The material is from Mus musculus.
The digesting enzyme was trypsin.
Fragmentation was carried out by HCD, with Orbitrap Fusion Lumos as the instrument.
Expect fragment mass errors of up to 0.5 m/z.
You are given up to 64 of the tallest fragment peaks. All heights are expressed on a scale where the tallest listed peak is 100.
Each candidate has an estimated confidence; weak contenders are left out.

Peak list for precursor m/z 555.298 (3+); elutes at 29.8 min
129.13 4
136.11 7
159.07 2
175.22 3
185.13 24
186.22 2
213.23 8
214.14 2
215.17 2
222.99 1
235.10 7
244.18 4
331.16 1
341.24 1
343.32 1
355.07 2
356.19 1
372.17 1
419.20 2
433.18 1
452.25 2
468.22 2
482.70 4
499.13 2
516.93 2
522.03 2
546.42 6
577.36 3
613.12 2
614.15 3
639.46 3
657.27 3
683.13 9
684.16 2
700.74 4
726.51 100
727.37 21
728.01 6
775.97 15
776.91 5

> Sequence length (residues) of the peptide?
Residues: 14.

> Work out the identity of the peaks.
Y immonium = 136.11 | y1 = 175.22 | a2 = 185.13 | b2 = 213.23 | y11^2+ = 683.13 | y12^2+ = 726.51 | y13^2+ = 775.97

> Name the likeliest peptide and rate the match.
IVSSNQELIYEGRR, very high, 99%

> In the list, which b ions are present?
b2.